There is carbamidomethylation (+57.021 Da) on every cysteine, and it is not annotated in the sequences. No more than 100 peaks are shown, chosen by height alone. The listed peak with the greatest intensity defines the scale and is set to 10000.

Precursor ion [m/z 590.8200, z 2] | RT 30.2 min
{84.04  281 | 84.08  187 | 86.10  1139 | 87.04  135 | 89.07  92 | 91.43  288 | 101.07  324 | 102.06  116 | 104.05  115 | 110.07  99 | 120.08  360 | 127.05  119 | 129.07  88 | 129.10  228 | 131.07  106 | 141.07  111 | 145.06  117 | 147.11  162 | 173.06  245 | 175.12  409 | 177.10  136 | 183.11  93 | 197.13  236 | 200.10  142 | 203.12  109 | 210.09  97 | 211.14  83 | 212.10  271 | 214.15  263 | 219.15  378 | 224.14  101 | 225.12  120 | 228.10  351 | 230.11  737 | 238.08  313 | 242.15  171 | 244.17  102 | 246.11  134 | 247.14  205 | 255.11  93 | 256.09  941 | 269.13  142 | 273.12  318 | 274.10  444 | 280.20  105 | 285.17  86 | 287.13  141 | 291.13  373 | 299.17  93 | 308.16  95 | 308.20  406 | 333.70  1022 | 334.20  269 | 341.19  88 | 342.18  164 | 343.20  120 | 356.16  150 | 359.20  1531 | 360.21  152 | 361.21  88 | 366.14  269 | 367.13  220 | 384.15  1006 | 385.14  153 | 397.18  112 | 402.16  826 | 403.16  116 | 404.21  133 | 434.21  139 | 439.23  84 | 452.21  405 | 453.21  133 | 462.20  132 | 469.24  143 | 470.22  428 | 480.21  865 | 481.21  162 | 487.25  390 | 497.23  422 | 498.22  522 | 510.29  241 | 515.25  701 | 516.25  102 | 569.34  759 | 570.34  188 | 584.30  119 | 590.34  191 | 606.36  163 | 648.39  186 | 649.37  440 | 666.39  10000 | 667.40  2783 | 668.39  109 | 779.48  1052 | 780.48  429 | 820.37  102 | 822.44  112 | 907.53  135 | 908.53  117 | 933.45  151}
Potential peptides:
#1 N(+0.98)GTQLPPIPSR (98%)
Chemical formula: C51H85N15O17
Calculated monoisotopic mass: 1179.6248 Da
Error: +0.6 ppm
Backbone bonds with an ion: 7 of 10
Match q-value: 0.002
Matched peaks: 175.12 -> y1 +R, 359.20 -> y3 +PS, 569.34 -> y5 +PI, 285.17 -> y5^2, 666.39 -> y6 +P, 333.70 -> y6^2, 779.48 -> y7 +L, 907.53 -> y8 +Q, 173.06 -> b2 +N(+0.98)G, 274.10 -> b3 +T, 402.16 -> b4 +Q, 515.25 -> b5 +L, 822.44 -> b8 +PPI, 342.18 -> y3-NH3, 648.39 -> y6-H2O, 649.37 -> y6-NH3, 256.09 -> b3-H2O, 384.15 -> b4-H2O, 497.23 -> b5-H2O, 498.22 -> b5-NH3, 145.06 -> a2, 246.11 -> a3, 487.25 -> a5, 211.14 -> int. LP, 212.10 -> int. TQ-H2O, 214.15 -> int. QL-CO, 230.11 -> int. TQ, 242.15 -> int. QL, 269.13 -> int. GTQ-H2O, 287.13 -> int. GTQ, 308.20 -> int. LPP, 343.20 -> int. TQL, 84.04 -> imm Q-NH3, 86.10 -> imm L/I, 101.07 -> imm Q, 334.20 -> y6^2 13C, 360.21 -> y3 13C, 403.16 -> b4 13C, 516.25 -> b5 13C, 570.34 -> y5 13C, 667.40 -> y6 13C, 668.39 -> y6 13C2, 780.48 -> y7 13C, 908.53 -> y8 13C

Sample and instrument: The sample was taken from Mus musculus. Sample details: strain: B16F10; material: cells; genotype: stable expression of TurboID-MFN2; extract: streptavidin pull-down of biotinylated proteins. Proteins were cut into peptides with trypsin. MS/MS on Q Exactive, fragmentation by HCD.